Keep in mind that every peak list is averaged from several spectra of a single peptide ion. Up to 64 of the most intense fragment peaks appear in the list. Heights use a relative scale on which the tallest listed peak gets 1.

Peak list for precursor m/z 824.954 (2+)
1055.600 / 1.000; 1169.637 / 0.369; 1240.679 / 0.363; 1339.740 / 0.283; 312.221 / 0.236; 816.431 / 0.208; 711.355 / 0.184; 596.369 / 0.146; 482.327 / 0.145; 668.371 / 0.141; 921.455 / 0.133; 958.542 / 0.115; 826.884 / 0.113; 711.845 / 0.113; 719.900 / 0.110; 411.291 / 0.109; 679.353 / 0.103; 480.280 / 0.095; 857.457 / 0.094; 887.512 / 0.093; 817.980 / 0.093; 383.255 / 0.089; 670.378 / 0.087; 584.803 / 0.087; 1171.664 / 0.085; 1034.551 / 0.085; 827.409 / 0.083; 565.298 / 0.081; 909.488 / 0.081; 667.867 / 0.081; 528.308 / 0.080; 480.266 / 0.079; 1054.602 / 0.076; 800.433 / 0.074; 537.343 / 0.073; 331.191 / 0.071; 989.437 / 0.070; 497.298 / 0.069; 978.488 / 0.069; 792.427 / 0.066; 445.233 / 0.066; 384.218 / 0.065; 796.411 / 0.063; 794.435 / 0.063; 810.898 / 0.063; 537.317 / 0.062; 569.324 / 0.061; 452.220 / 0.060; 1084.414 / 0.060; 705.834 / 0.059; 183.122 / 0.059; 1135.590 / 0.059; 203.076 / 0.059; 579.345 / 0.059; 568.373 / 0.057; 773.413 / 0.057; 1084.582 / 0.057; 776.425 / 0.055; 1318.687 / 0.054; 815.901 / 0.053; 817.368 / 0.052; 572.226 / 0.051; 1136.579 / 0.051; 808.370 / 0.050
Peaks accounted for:
- 331.191: y3+ +PSK
- 445.233: y4+ +N
- 800.433: y7+ +ELL
- 857.457: y8+ +G
- 1084.582: y10+ +NL
- 667.867: y12++ +HL
- 452.220: b4+
- 565.298: b5+ +L
- 679.353: b6+ +N
- 792.427: b7+ +L
- 978.488: b9+ +GE
- 1318.687: b12+ +LLN
- 816.431: precursor-NH3++
Best candidate: NSLHLNLGELLNPSK [almost certain, 99%]
Formula: C72H121N21O23 | Theoretical neutral mass: 1647.8944 Da | Backbone bonds with an ion: 9 of 14 | Residues the ladder does not order: N1-L3, P13-K15

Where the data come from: Source organism: Zea mays. Frag. method: CID.